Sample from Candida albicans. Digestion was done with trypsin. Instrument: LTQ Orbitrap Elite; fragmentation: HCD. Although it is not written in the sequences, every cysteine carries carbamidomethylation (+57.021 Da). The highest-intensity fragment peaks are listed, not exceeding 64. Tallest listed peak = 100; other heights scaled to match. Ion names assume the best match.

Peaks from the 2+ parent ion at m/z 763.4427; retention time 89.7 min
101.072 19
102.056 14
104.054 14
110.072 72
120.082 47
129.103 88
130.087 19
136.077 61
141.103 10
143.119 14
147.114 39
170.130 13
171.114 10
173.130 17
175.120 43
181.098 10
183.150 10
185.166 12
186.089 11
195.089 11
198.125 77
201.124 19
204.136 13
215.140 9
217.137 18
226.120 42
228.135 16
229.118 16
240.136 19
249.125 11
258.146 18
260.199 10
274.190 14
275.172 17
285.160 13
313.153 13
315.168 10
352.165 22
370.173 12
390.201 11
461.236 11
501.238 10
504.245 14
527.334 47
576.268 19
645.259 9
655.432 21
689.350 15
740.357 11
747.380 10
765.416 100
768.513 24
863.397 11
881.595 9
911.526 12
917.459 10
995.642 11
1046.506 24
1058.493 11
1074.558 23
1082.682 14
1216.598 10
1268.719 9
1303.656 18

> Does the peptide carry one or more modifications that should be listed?
No, none.

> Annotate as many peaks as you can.
175.120 is y1+ +R | 527.334 is y5+ | 655.432 is y6+ +K | 768.513 is y7+ +L | 881.595 is y8+ +L | 995.642 is y9+ +N | 1082.682 is y10+ +S | 1268.719 is y12+ +DA | 258.146 is b3+ +GSI | 240.136 is b3-H2O+ | 740.357 is b8-H2O+

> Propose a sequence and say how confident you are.
GSIDASNLLKPALAR
How sure: secure, 99%

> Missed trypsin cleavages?
No missed sites.

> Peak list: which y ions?
y1, y5, y6, y7, y8, y9, y10 and y12.

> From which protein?
Heat shock protein 78, mitochondrial (HSP78, Q96UX5), residues 218 to 232.